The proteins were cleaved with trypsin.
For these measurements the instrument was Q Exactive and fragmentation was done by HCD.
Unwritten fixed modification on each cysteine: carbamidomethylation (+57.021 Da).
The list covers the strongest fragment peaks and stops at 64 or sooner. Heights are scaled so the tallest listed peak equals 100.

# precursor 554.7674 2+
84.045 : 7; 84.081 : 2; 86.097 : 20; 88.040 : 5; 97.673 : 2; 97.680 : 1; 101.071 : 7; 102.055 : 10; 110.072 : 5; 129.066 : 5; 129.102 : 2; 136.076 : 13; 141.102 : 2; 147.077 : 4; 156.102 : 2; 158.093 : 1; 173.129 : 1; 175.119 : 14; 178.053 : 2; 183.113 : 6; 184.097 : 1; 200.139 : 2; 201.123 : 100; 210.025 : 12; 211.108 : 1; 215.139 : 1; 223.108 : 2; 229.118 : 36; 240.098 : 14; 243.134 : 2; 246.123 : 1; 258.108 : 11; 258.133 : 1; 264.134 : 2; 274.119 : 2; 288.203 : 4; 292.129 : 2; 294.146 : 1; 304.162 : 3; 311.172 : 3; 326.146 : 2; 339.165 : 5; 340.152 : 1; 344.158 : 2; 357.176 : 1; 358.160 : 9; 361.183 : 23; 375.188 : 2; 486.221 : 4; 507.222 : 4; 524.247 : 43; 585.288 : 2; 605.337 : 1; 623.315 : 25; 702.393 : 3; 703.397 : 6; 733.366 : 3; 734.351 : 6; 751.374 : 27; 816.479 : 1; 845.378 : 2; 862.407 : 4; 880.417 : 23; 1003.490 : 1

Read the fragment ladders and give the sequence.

The precursor ion (m/z 554.7674, charge 2+) has a neutral mass of 1107.520 Da.

y ions, from the C-terminus, starting at water plus a proton (19.018):
y1 175.119: +156.101 = R
y2 304.162: +129.043 = E
y3 361.183: +57.021 = G
y4 524.247: +163.064 = Y
y5 623.315: +99.068 = V
y6 751.374: +128.059 = Q
y7 880.417: +129.043 = E
Final y -> MH+: 228.11 = tentatively D + L/I, or E + V, or M + P, order unknown

b ladder (N-terminus first), start = proton (1.007):
b2 229.118: +228.111 = tentatively D + L/I, or E + V, or M + P, order unknown
b3 358.160: +129.042 = E
b4 486.221: +128.061 = Q
b5 585.288: +99.067 = V

So far the sequence reads <228.111>EQVYGER, with masses in place of the unread parts.

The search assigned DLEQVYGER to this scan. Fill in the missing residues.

- DL: calculated 228.111, observed 228.111
Calculated mass 1107.520 Da; observed 1107.520 Da.

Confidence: 0.99
Ion assignments:
84.045,immonium E-H2O
86.097,immonium L/I
88.040,a(1)+
101.071,immonium Q
102.055,immonium E
136.076,immonium Y
158.093,y(1)-NH3+
175.119,y(1)+
201.123,a(2)+
211.108,b(2)-H2O+
215.139,LE-CO internal
229.118,b(2)+
240.098,EQ-H2O internal
243.134,LE internal
258.108,EQ internal
304.162,y(2)+
339.165,EQV-H2O internal
340.152,b(3)-H2O+
344.158,y(3)-NH3+
357.176,EQV internal
358.160,b(3)+
361.183,y(3)+
486.221,b(4)+
507.222,y(4)-NH3+
524.247,y(4)+
585.288,b(5)+
623.315,y(5)+
733.366,y(6)-H2O+
734.351,y(6)-NH3+
751.374,y(6)+
862.407,y(7)-H2O+
880.417,y(7)+